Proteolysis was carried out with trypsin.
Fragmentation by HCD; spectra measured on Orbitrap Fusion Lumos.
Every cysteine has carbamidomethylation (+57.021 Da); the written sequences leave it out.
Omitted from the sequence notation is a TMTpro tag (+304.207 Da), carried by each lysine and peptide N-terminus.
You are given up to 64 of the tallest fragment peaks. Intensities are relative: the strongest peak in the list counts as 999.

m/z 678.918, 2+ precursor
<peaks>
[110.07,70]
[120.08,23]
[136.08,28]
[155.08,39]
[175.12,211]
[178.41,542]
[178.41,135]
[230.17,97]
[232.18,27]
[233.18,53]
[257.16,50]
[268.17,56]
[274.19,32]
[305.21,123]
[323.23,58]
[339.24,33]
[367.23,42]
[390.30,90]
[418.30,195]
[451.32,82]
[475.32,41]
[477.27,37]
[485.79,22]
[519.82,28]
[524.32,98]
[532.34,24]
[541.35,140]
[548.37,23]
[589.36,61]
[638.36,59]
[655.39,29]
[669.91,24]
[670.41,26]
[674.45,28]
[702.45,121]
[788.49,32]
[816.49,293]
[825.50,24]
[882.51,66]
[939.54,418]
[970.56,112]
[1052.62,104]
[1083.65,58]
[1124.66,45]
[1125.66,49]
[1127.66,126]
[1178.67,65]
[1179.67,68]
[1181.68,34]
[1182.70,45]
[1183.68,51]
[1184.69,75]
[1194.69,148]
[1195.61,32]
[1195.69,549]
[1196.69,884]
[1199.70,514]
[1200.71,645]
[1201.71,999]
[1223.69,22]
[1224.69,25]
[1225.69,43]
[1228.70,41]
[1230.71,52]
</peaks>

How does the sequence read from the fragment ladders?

The precursor, m/z 678.918 with charge state 2+, has neutral mass 1355.821 Da.

In the y series, reading runs from the C-terminus and begins at water plus a proton (19.018):
y1 175.12: +156.10 = R
y2 274.19: +99.07 = V
y 541.35: +267.16 = an unassigned stretch
y 655.39: +114.04 = N
y 825.50: +170.11 = possibly A + V, or G + L/I (order not shown)
y 882.51: +57.01 = G
y 939.54: +57.03 = G
Mass difference, last y ion to MH+: 417.29 = L/I with the terminal +304.21

b ladder, read from the N-terminal end, beginning with a proton (1.007):
b1 418.30: +417.29 = L/I with the terminal +304.21
b2 475.32: +57.02 = G
b3 532.34: +57.02 = G
b4 589.36: +57.02 = G
b5 702.45: +113.09 = L/I
b6 816.49: +114.04 = N
b8 970.56: +154.07 = possibly G + P (order not shown)
b9 1083.65: +113.09 = L/I
MH+ - H2O - last b ion: 255.17 = possibly R + V (order not shown)

So far the sequence reads LGGGLN(154.07 Da)LVR, with masses in place of the unread parts. L = Leu or Ile.

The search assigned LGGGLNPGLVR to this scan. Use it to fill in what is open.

154.07 = PG (calculated 154.074)
Peptide mass: 1355.821 Da (calculated).

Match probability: 99%
Fragment assignments: [(175.12, "y1"), (257.16, "y2-NH3"), (268.17, "int. PGL"), (274.19, "y2"), (305.21, "whole tag"), (367.23, "int. PGLV"), (390.30, "a1"), (418.30, "b1"), (475.32, "b2"), (524.32, "y5-NH3"), (532.34, "b3"), (541.35, "y5"), (589.36, "b4"), (638.36, "y6-NH3"), (655.39, "y6"), (669.91, "prec-H2O^2"), (670.41, "prec-NH3^2"), (674.45, "a5"), (702.45, "b5"), (788.49, "a6"), (816.49, "b6"), (825.50, "y8"), (882.51, "y9"), (939.54, "y10"), (970.56, "b8"), (1083.65, "b9")]